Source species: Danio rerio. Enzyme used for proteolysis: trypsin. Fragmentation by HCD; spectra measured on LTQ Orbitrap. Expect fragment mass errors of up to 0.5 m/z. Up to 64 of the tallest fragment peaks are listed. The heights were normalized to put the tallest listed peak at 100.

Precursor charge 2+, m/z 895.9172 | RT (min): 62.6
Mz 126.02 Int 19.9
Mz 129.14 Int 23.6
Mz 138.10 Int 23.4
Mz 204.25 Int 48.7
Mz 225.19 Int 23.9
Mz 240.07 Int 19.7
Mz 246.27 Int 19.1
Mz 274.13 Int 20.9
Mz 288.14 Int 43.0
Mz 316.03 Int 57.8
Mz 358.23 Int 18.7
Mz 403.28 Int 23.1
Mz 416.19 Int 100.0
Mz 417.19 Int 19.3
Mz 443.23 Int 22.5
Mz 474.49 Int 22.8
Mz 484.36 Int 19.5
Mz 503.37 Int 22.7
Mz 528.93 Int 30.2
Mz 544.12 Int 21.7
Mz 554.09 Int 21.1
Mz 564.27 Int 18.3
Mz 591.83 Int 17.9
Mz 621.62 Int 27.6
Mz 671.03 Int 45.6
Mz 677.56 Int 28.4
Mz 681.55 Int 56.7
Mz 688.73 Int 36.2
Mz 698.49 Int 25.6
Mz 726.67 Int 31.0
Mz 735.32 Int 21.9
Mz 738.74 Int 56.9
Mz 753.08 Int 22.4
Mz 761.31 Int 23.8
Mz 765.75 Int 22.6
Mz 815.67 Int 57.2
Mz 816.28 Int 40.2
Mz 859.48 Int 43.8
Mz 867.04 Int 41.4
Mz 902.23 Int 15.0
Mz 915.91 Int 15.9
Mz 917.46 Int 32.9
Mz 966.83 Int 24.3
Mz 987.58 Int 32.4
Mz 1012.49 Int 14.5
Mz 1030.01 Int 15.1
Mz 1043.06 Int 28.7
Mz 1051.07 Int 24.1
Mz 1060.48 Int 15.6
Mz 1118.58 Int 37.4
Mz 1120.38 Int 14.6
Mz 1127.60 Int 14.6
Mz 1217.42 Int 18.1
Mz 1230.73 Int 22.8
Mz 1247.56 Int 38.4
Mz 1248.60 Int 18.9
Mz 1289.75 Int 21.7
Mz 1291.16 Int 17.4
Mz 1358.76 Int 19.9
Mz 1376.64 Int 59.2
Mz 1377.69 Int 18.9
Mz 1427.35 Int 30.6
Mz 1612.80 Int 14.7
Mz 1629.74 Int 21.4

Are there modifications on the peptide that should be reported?
No.

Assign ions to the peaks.
416.19 -> y4 | 1376.64 -> y12 | 316.03 -> b2 | 738.74 -> y13²⁺ | 859.48 -> y8 | 288.14 -> a2 | 1247.56 -> y11 | 1118.58 -> y10 | 987.58 -> y9 | 129.14 -> y1-H2O | 544.12 -> b4 | 417.19 -> y4 iso1 | 1248.60 -> y11 iso1 | 1377.69 -> y12 iso1

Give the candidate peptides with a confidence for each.
WEVEEMQDSKLPGDK - 0.99